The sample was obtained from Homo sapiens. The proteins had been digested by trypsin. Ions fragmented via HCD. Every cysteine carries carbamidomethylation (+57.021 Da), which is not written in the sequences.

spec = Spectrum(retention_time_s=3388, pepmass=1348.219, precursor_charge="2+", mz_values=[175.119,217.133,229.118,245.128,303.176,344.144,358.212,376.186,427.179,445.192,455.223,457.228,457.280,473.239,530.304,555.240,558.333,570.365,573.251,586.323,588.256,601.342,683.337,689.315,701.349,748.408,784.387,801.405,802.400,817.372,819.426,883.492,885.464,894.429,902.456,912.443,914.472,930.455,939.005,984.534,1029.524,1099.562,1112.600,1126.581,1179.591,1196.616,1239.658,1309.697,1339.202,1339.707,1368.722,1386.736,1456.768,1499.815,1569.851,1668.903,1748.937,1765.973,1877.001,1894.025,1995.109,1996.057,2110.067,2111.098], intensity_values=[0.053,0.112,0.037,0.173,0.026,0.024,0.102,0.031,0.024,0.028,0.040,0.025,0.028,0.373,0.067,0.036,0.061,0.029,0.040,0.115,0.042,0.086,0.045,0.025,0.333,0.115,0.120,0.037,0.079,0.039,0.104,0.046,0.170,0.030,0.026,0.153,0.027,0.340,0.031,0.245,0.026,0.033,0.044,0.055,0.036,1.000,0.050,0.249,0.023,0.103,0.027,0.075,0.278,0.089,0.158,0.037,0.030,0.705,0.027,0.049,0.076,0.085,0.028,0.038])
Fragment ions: y10 1196.616 | y15 1765.973 | b4 473.239 | b8 930.455 | b6 701.349 | y12 1456.768 | y11 1309.697 | y8 984.534 | b2 245.128 | y7 885.464 | y13 1569.851 | b8-H2O 912.443 | b7-H2O 784.387 | b5 586.323 | y6 748.408 | a2 217.133 | p-NH3^2+ 1339.707 | b3 358.212 | b13 1499.815 | y5 601.342 | b7 802.400 | b12 1386.736 | y4 530.304 | b10 1126.581 | y1 175.119 | b11 1239.658 | y16 1894.025 | y15^2+ 883.492 | b6-H2O 683.337 | b4-H2O 455.223 | int ID 229.118 | y14 1668.903 | y10-NH3 1179.591 | y9 1099.562 | y16-NH3^2+ 939.005 | int FID 376.186 | y15-NH3 1748.937 | int PVLFI 570.365 | int PVLF 457.280 | int DLDT 445.192 | b12-H2O 1368.722 | y16-NH3 1877.001 | a8 902.456 | y2 303.176 | int IDLD 457.228 | int DLD 344.144 | p-H2O^2+ 1339.202
Best hit: PFIDLDTQPVLFIPDVHFANLQR (firm)
Modifications: none | Share of listed intensity explained: 89% | Organism: Homo sapiens | Observed mass: 2694.423 Da | Stretches of unproven order: P1-F2, N20-L21